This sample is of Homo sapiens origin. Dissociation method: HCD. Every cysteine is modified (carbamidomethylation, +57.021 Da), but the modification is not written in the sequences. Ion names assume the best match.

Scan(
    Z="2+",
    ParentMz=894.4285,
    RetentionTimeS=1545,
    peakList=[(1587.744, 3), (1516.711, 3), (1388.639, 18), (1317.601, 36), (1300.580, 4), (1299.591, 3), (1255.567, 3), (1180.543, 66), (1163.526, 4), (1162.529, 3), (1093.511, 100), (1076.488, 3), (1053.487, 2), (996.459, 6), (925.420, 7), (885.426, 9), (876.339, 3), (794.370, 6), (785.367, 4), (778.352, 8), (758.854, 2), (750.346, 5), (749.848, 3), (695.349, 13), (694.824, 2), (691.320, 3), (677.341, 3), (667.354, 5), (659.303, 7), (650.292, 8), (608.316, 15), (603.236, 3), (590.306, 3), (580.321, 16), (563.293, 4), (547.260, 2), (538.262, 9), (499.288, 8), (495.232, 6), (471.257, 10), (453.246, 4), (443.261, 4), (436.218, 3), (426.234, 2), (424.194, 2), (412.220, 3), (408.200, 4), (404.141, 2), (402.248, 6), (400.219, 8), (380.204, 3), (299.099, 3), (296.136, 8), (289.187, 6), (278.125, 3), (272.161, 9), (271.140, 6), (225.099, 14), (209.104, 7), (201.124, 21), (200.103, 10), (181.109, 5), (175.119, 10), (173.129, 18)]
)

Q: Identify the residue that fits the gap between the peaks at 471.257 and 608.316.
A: The difference is 137.059, which corresponds to histidine (H), residue mass 137.059.

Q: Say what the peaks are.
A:
m/z 173.129: a2
m/z 175.119: y1
m/z 181.109: int. AH-CO
m/z 200.103: int. AQ
m/z 201.124: b2
m/z 209.104: int. AH
m/z 225.099: int. HS
m/z 271.140: int. AQA
m/z 272.161: b3
m/z 278.125: int. AHS-H2O
m/z 296.136: int. AHS
m/z 400.219: b4
m/z 402.248: y3
m/z 408.200: int. AQAH
m/z 424.194: int. QAHS
m/z 443.261: a5
m/z 453.246: b5-H2O
m/z 471.257: b5
m/z 547.260: y9 2+
m/z 580.321: a6
m/z 590.306: b6-H2O
m/z 608.316: b6
m/z 659.303: y11 2+
m/z 667.354: a7
m/z 677.341: b7-H2O
m/z 691.320: y5
m/z 694.824: y12 2+
m/z 695.349: b7
m/z 749.848: y13-H2O 2+
m/z 750.346: y13-NH3 2+
m/z 758.854: y13 2+
m/z 778.352: y6
m/z 785.367: y14-H2O 2+
m/z 794.370: y14 2+
m/z 885.426: parent-H2O 2+
m/z 925.420: y7
m/z 996.459: y8
m/z 1076.488: y9-NH3
m/z 1093.511: y9
m/z 1162.529: y10-H2O
m/z 1163.526: y10-NH3
m/z 1180.543: y10
m/z 1299.591: y11-H2O
m/z 1300.580: y11-NH3
m/z 1317.601: y11
m/z 1388.639: y12
m/z 1516.711: y13
m/z 1587.744: y14

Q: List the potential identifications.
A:
#1 SIAQAHSPAFSCEQVR (firm, 99%)

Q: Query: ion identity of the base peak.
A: m/z 1093.511 corresponds to y9, i.e. the last 9 residues (PAFSCEQVR), charge 1+.

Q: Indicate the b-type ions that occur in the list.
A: b2, b3, b4, b5, b6 and b7.

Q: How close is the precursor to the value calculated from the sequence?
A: Using the theoretical m/z of 894.4283, one obtains an error of +0.2 ppm.